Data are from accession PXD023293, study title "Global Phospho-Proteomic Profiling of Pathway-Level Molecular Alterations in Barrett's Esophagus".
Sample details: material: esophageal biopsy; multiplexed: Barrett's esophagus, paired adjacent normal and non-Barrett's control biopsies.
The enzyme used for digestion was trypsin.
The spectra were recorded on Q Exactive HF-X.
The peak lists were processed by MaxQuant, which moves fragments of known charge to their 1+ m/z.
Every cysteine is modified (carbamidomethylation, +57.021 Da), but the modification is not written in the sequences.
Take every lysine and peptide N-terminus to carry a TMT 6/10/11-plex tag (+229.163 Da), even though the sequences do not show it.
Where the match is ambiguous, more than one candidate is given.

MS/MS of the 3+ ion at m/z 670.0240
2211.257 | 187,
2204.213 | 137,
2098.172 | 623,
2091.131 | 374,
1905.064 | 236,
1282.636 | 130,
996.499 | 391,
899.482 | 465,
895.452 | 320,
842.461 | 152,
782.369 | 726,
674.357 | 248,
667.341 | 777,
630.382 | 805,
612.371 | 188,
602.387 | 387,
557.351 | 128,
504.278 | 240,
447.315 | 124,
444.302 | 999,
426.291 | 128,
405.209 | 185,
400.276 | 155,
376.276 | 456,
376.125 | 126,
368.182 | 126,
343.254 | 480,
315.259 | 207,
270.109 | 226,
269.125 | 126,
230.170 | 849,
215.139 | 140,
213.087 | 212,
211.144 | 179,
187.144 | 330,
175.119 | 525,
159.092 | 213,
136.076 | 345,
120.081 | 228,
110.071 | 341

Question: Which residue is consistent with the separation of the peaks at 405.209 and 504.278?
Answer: It works out to 99.069, which fits valine (V) (residue mass 99.068).

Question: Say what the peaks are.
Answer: 175.119 y1 +R, 405.209 y3 +TE, 504.278 y4 +V, 667.341 y5 +Y, 782.369 y6 +D, 895.452 y7 +L, 996.499 y8 +T, 343.254 b1 +I, 444.302 b2 +T, 630.382 b3 +W, 842.461 b5 +PN[Deamidated], 899.482 b6 +G, 426.291 b2-18, 612.371 b3-18, 315.259 a1, 602.387 a3, 187.144 internal LT-28, 213.087 internal PN[Deamidated], 215.139 internal LT, 270.109 internal PN[Deamidated]G, 136.076 imm. Y, 159.092 imm. W, 230.170 whole tag

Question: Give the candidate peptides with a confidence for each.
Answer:
#1 ITWPN[Deamidated]GLTLDYVTER | strong, 95%

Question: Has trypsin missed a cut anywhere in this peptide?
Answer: No missed cleavages.